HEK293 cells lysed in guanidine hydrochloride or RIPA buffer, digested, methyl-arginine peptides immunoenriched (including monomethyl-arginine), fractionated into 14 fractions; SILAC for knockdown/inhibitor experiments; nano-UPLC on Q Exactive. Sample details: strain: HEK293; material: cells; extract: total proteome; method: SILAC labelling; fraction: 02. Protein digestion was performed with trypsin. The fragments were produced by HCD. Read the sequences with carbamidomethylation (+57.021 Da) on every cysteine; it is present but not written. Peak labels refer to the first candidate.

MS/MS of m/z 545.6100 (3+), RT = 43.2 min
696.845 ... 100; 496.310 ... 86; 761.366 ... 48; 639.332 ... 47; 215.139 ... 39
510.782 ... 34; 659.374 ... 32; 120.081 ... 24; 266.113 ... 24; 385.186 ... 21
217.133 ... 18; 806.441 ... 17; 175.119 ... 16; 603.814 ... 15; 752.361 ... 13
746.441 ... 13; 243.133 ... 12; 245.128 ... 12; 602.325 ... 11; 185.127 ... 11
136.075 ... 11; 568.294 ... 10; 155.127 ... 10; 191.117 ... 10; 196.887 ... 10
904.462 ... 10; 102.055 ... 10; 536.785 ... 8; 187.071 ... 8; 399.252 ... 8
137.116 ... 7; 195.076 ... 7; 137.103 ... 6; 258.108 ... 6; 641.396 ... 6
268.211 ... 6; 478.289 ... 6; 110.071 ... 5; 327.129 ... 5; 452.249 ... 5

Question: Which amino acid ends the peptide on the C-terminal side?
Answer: R, arginine.

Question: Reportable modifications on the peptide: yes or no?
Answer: The answer is no.

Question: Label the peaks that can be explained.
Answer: y1 (175.119), y5 (602.325), y8^2 (510.782), y9^2 (568.294), y10^2 (603.814), y11^2 (639.332), y12^2 (696.845), y13^2 (761.366), b2 (243.133), y7-NH3 (904.462), y13-H2O^2 (752.361), a2 (215.139), internal DA (187.071), internal QE (258.108), immonium E (102.055), immonium Y (136.075)

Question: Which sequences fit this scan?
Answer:
1) LEDAADVYRGLQER - confident, 99%

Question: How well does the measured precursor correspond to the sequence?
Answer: The calculated value is m/z 545.6093, and the resulting error is +1.3 ppm.